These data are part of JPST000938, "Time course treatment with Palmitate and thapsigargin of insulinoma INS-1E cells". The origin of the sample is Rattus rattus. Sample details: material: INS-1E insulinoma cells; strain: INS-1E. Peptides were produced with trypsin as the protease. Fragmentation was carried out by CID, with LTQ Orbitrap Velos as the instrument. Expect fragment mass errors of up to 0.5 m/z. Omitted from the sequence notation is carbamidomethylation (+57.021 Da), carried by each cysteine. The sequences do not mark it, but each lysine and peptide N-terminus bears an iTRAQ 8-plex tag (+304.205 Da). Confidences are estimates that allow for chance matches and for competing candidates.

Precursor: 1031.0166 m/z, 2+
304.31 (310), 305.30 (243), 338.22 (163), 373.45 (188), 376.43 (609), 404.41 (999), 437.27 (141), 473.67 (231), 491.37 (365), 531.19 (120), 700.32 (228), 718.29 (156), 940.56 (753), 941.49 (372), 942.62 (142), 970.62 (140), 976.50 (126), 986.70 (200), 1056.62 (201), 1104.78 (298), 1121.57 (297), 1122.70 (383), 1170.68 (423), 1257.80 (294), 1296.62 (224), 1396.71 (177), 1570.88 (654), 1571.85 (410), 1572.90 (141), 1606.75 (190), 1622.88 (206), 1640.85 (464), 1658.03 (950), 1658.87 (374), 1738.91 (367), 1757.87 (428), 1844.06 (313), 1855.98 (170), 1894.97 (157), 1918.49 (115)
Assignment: VSPESSDDTSTTIVYR
Confidence: 90%
Also possible: none in contention
Elemental formula: C80[13C]7H141N22[15N]O34
Calculated monoisotopic mass: 2060.0216 Da
Precursor mass error: -1.5 ppm
Intensity explained: 59%
Cleavages seen: 7 of 15
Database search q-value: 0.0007
From protein: Isoform 2 of Glutaminase kidney isoform, mitochondrial (Gls, P13264-2)
Neutral mass: 2060.019 Da
Peak labels:
| m/z | ion |
|---|---|
| 338.22 | y2 |
| 376.43 | a1 |
| 404.41 | b1 |
| 437.27 | y3 |
| 491.37 | b2 |
| 940.56 | y8 |
| 941.49 | y8 iso1 |
| 1121.57 | b8 |
| 1170.68 | y10 |
| 1257.80 | y11 |
| 1570.88 | y14 |
| 1571.85 | y14 iso1 |
| 1606.75 | b13-H2O |
| 1640.85 | y15-NH3 |
| 1658.03 | y15 |
| 1658.87 | y15 iso1 |